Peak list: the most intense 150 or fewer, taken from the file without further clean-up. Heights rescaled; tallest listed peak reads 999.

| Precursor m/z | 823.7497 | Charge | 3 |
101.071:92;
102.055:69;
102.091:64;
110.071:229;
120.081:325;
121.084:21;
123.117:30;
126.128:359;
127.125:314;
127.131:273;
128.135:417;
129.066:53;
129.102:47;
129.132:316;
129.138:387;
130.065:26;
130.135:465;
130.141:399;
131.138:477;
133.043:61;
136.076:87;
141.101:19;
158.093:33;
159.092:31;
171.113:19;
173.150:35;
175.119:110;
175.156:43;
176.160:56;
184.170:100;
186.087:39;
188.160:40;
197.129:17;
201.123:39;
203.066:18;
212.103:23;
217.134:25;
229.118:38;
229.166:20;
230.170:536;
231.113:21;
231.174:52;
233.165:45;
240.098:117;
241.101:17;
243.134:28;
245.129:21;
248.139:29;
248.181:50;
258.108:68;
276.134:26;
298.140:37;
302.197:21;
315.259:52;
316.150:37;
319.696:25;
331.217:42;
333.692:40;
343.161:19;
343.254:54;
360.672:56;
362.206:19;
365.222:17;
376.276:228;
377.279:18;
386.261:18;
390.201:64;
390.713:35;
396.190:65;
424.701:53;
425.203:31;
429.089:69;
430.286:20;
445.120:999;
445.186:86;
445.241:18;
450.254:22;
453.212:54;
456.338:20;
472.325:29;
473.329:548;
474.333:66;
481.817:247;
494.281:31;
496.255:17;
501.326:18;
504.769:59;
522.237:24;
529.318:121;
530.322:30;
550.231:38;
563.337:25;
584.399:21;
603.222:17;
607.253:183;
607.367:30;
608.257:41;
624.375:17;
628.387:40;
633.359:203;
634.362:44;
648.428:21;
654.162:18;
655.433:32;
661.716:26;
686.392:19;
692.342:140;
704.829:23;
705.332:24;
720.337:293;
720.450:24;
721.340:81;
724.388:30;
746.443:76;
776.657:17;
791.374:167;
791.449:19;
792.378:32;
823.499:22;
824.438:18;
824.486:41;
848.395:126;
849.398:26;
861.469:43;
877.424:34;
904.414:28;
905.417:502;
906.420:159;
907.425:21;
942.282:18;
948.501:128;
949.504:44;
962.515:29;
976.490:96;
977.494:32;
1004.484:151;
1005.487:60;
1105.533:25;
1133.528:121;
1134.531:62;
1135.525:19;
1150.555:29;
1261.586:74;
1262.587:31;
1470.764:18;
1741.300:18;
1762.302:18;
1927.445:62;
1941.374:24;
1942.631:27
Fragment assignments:
376.28: y1 +K(tmt)
473.33: y2 +P
633.36: y3 +C(cam)
746.44: y4 +I
861.47: y5 +D
948.50: y6 +S
390.20: b1 +(tmt)-C(cam)
550.23: b2 +C(cam)
607.25: b3 +G
720.34: b4 +L
791.37: b5 +A
848.40: b6 +G
905.42: b7 +G
1004.48: b8 +V
1133.53: b9 +E
1261.59: b10 +Q
362.21: a1
522.24: a2
692.34: a4
877.42: a7
976.49: a8
1105.53: a9
186.09: AGG internal
298.14: ISD-H2O internal
316.15: ISD internal
343.16: GGVE internal
101.07: immonium Q
102.06: immonium E
120.08: immonium F
133.04: immonium C(cam)
230.17: cleaved tag
126.13: tag reporter
127.13: tag reporter
127.13: tag reporter
128.14: tag reporter
129.13: tag reporter
129.14: tag reporter
130.14: tag reporter
130.14: tag reporter
131.14: tag reporter
121.08: immonium F 13C
231.17: cleaved tag 13C
377.28: y1 13C
474.33: y2 13C
608.26: b3 13C
634.36: y3 13C
721.34: b4 13C
792.38: b5 13C
849.40: b6 13C
906.42: b7 13C
907.43: b7 13C2
949.50: y6 13C
977.49: a8 13C
1005.49: b8 13C
1134.53: b9 13C
1135.53: b9 13C2
1262.59: b10 13C
Sequence: (tmt)-C(cam)C(cam)GLAGGVEQFISDIC(cam)PK(tmt)
Reliability: 99%
Modified residues: a TMT 6/10/11-plex tag on the N-terminus, carbamidomethylation on C1, carbamidomethylation on C2, carbamidomethylation on C16 and a TMT 6/10/11-plex tag on K18
Bond coverage: 16 of 17
Neutral mass: 2468.227 Da
Residues whose order the peaks leave open: F11-I12

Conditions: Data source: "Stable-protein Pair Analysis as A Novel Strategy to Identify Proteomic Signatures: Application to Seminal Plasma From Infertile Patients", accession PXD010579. Sample: Homo sapiens. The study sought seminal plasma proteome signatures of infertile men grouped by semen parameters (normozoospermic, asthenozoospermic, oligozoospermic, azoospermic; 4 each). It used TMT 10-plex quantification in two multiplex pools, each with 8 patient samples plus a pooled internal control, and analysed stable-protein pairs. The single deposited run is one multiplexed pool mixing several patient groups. The sample: material: seminal plasma. Digested with trypsin. Spectra from LTQ Orbitrap Velos, fragmentation method HCD.